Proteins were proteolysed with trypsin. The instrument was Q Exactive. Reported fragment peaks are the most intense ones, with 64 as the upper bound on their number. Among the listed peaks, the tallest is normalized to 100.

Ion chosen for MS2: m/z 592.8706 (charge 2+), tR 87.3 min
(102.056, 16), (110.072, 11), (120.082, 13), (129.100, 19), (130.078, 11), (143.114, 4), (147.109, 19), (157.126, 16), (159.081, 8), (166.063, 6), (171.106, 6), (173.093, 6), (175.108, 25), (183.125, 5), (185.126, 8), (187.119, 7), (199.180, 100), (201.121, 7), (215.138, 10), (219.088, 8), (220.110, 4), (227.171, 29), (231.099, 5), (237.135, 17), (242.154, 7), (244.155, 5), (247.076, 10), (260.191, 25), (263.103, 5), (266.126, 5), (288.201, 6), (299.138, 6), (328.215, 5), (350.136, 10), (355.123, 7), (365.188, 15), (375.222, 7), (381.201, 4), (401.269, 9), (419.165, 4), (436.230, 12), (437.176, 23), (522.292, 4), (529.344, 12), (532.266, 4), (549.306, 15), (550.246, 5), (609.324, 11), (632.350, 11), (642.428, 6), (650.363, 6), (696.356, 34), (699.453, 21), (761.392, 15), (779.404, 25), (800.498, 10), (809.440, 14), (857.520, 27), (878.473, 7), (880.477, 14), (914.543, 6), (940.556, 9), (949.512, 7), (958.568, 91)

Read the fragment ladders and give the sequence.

Precursor m/z = 592.8706, charge = 2+, neutral mass = 1183.727 Da.

Reading the y ions from the C-terminus, with water plus a proton (19.018) as the start:
y2 288.201: +269.183 = a gap that could be L/I + R
y4 529.344: +241.143 = a gap that could be L/I + Q
y5 642.428: +113.084 = L/I
y6 699.453: +57.025 = G
y7 800.498: +101.045 = T
y8 857.520: +57.022 = G
y9 958.568: +101.048 = T
Delta (MH+ - last y): 226.17 = a mass that would fit L/I + L/I

Partial sequence: [gap 226.17]TGTGL[gap 241.143][gap 269.183]. L stands for leucine or isoleucine, which have the same mass.

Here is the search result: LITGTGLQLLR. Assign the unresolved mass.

The gap of 226.17 is LI, calculated 226.168.
The gap of 241.143 is QL, calculated 241.143.
The gap of 269.183 is LR, calculated 269.185.
Peptide mass: 1183.729 Da (calculated).

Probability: 99%
Peaks accounted for: 288.20 y2, 529.34 y4, 642.43 y5, 699.45 y6, 800.50 y7, 857.52 y8, 958.57 y9, 940.56 y9-H2O, 199.18 a2